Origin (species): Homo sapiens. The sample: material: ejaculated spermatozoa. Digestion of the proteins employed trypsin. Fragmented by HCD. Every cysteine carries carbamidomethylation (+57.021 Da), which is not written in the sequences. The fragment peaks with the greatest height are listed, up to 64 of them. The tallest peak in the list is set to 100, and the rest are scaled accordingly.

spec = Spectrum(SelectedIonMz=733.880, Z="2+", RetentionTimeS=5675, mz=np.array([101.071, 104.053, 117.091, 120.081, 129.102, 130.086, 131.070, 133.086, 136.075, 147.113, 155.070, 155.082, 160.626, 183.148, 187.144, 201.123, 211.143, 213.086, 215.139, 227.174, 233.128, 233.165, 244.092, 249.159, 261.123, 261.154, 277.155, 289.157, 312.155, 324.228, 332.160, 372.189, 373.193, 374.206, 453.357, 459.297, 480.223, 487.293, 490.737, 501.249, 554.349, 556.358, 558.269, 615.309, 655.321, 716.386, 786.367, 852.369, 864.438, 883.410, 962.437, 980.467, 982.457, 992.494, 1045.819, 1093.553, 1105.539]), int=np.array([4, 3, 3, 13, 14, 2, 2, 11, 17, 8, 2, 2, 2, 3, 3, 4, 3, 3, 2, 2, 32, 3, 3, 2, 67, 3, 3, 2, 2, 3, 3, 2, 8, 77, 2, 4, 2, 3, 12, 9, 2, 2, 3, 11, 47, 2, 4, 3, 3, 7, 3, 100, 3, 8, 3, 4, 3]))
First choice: PYLLPPMPGPPCK 0.99
Bond coverage: 9 of 12
Protein match: Adenylate kinase 9 (AK9, Q5TCS8)
Location: 381-393
Protein's organism: Homo sapiens
Precursor neutral mass: 1465.745 Da
Explained peaks: 980.467 y9 | 374.206 b3 | 261.123 b2 | 655.321 y6 | 233.128 a2 | 136.075 immonium Y | 129.102 y1-H2O | 490.737 y9 2+ | 501.249 y4 | 147.113 y1 | 883.410 y8 | 459.297 a4 | 1093.553 y10 | 786.367 y7 | 104.053 immonium M | 277.155 internal-YL | 211.143 internal-LP | 487.293 b4 | 183.148 internal-LP-CO | 558.269 y5 | 324.228 internal-LLP | 480.223 internal-PPMPG | 227.174 internal-LL | 155.082 internal-PG | 130.086 y1-NH3 | 249.159 internal-YL-CO